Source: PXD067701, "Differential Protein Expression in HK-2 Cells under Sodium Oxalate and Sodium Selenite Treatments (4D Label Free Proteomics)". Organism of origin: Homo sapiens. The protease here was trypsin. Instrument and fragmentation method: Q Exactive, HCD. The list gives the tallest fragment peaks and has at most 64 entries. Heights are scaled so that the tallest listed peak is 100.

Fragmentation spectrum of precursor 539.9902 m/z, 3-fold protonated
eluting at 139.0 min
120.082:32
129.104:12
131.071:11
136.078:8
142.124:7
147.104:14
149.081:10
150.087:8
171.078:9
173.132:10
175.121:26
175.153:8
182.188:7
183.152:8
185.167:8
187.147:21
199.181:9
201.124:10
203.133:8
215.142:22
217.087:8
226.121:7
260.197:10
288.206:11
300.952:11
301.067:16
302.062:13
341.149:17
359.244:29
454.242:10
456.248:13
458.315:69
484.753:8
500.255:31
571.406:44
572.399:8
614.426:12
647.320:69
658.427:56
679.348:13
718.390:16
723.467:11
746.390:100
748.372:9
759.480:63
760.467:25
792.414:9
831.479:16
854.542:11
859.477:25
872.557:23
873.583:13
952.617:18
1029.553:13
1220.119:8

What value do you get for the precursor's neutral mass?
The calculation (m/z − 1.00728) × 3 returns 1616.949 Da.

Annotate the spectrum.
* 120.082 = immonium F
* 175.121 = y1
* 187.147 = internal-LT-CO
* 201.124 = internal-SL
* 215.142 = internal-LT
* 288.206 = y2
* 359.244 = y3
* 458.315 = y4
* 500.255 = b4
* 647.320 = b5
* 658.427 = y6
* 746.390 = b6
* 759.480 = y7
* 831.479 = a7
* 859.477 = b7
* 872.557 = y8
* 1029.553 = b9-H2O

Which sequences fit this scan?
#1 DRLDFVLTSLVALR [confident, 99%]

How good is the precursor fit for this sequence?
Using the theoretical m/z of 539.9823, one obtains an error of +14.7 ppm.

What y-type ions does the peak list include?
y1, y2, y3, y4, y6, y7 and y8.

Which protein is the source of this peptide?
Regulator of microtubule dynamics protein 3 (RMDN3, Q96TC7), residues 92 to 105.

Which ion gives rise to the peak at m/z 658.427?
m/z 658.427 is identified as y6, representing the last 6 residues (SLVALR), charge 1+.